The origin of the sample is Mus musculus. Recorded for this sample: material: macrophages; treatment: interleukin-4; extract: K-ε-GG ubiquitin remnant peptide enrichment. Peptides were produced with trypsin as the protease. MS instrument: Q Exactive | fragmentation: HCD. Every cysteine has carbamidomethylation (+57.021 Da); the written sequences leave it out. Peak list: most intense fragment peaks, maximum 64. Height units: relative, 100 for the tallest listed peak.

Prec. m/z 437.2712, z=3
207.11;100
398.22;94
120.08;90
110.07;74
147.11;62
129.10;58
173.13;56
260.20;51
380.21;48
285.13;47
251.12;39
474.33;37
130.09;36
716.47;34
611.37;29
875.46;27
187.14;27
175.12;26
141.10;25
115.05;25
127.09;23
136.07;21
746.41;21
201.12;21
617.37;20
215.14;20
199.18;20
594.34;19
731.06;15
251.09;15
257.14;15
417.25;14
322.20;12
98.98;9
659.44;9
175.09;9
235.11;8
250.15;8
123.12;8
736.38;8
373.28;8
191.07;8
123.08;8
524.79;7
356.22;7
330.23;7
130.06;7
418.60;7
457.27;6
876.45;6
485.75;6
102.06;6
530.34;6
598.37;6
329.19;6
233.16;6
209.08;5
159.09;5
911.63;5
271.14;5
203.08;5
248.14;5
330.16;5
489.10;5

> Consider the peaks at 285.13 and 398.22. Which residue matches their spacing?
Observed 113.09, residue mass 113.08, matched to leucine or isoleucine (L/I).

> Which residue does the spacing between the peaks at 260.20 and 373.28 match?
Observed difference: 113.08. Matching residue: leucine or isoleucine (L/I). Residue mass: 113.08.

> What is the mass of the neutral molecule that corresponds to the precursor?
The expression (m/z − 1.00728) × 3 evaluates to 1308.792 Da.

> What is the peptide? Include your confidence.
HFLPVK(gg)TILK - 0.99

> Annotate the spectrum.
147.11: y1, 260.20: y2, 373.28: y3, 187.14: y3(2+), 474.33: y4, 716.47: y5, 285.13: b2, 398.22: b3, 248.14: b4(2+), 594.34: b5, 129.10: y1-H2O, 130.09: y1-NH3, 380.21: b3-H2O, 257.14: a2, 215.14: int(TI), 457.27: int(K(gg)TI), 110.07: immonium H, 120.08: immonium F